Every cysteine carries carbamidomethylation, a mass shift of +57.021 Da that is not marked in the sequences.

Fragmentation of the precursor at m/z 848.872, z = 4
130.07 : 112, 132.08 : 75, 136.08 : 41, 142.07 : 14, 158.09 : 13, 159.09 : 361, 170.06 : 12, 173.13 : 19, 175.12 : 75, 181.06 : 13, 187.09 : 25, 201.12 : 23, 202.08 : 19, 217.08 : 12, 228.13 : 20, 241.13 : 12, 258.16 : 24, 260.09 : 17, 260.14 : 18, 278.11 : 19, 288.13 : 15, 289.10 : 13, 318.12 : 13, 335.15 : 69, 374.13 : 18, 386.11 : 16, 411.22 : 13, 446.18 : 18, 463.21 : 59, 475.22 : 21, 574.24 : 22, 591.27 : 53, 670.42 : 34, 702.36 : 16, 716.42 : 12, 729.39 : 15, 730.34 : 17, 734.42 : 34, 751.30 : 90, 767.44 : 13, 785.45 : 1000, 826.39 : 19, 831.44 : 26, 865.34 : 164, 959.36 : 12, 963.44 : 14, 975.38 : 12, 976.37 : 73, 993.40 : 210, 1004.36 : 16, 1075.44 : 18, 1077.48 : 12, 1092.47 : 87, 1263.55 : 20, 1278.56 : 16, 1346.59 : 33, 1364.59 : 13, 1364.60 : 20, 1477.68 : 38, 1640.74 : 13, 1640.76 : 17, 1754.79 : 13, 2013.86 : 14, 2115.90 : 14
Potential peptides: {"LSSQCLHHNGETLYNSGDTWVQNCQQCR": 0.99}
Molecular formula: C138H210N46O49S3
Calculated mass: 3391.4517 Da
Share of listed intensity explained: 53%
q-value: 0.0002
Protein match: Protein kinase C-binding protein NELL2 (NELL2, A0A3Q2I2D6)
Measured neutral mass: 3391.459 Da
Peak annotations: 159.09 immonium W | 993.40 y7 | 865.34 y6 | 751.30 y5 | 1092.47 y8 | 175.12 y1 | 976.37 y7-NH3 | 335.15 y2 | 463.21 y3 | 591.27 y4 | 136.08 immonium Y | 1477.68 b13 | 1346.59 b12-H2O | 201.12 b2 | 574.24 y4-NH3 | 1263.55 b11 | 1364.60 b12 | 228.13 int VQ | 202.08 int NS | 826.39 b7 | 278.11 int YN | 173.13 a2 | 374.13 int NSGD | 260.14 int TW-CO | 446.18 y3-NH3 | 1075.44 y8-NH3 | 730.34 b13-H2O²⁺ | 260.09 int SGD | 288.13 int TW | 963.44 b8 | 2013.86 b18 | 289.10 int QC | 318.12 y2-NH3 | 1640.74 b14 | 158.09 y1-NH3 | 1754.79 b15 | 1077.48 b9 | 217.08 int DT

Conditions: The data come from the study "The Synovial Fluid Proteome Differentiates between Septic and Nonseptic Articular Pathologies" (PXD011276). Sample species: Equus caballus. Recorded for this sample: material: synovial fluid; health: osteochondrosis; extract: ProteoMiner low-abundance protein enrichment, on-bead tryptic digest. The digesting enzyme was trypsin. The instrument was Q Exactive.